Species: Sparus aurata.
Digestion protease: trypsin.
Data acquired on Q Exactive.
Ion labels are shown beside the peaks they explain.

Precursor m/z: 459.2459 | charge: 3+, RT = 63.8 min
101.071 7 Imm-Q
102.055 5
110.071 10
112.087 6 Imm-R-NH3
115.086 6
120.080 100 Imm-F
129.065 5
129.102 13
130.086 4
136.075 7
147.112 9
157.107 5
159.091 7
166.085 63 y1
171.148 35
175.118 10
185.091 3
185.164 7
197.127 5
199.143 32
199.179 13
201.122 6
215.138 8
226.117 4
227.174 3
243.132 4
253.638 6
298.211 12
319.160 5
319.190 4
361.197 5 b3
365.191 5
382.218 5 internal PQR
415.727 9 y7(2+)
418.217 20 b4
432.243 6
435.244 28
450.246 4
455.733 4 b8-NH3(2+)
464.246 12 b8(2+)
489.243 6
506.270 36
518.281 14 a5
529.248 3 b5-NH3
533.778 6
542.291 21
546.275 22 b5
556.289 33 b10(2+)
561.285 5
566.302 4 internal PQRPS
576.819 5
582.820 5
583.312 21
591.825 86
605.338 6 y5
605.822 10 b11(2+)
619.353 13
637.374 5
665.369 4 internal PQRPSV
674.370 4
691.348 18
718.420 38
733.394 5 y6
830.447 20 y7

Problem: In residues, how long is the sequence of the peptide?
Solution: Residue count: 12.

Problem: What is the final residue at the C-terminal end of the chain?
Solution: It is phenylalanine (F).

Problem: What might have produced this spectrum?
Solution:
  RFGGQPQRPSVF (0.99)